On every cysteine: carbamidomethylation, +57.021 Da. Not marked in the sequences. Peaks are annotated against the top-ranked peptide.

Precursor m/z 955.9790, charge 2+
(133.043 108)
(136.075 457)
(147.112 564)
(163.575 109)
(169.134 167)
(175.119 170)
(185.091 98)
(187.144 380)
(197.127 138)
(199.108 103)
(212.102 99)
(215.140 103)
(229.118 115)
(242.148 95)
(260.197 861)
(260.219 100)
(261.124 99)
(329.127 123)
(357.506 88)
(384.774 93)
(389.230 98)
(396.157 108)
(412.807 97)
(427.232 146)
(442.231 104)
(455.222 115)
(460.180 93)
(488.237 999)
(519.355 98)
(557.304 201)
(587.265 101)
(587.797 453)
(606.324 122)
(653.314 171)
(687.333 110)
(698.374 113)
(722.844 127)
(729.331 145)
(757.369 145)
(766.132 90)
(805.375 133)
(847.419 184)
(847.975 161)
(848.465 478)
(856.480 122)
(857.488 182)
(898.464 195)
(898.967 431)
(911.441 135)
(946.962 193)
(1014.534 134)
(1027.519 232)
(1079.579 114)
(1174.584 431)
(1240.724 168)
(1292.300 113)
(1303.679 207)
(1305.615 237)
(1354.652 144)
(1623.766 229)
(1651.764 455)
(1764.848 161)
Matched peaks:
mz,ion
147.112,y1+ +K
260.197,y2+ +L
606.324,y5+ +CSV
1354.652,y11+
898.464,y15++
229.118,b2+ +DL
557.304,b5+ +ATR
1027.519,b9+
1174.584,b10+ +F
587.797,b10++
1305.615,b11+ +M
653.314,b11++
1651.764,b14+ +CSV
1764.848,b15+ +L
1623.766,a14+
946.962,p-H2O++
133.043,imm. C(cam)
Matches:
1. DLATRPMELFMCSVLK 99%
Formula: C83H139N21O24S3; Calculated monoisotopic mass: 1909.9464 Da; Explained intensity: 39%; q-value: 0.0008; Protein: small monomeric GTPase (NEMVEDRAFT_v1g234402, A7RS05); Species: Nematostella vectensis; Neutral mass: 1909.943 Da

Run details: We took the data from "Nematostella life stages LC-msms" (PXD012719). Material from Nematostella vectensis was analysed. The proteins had been digested by trypsin. The instrument in this experiment was Q Exactive; ions were fragmented by HCD.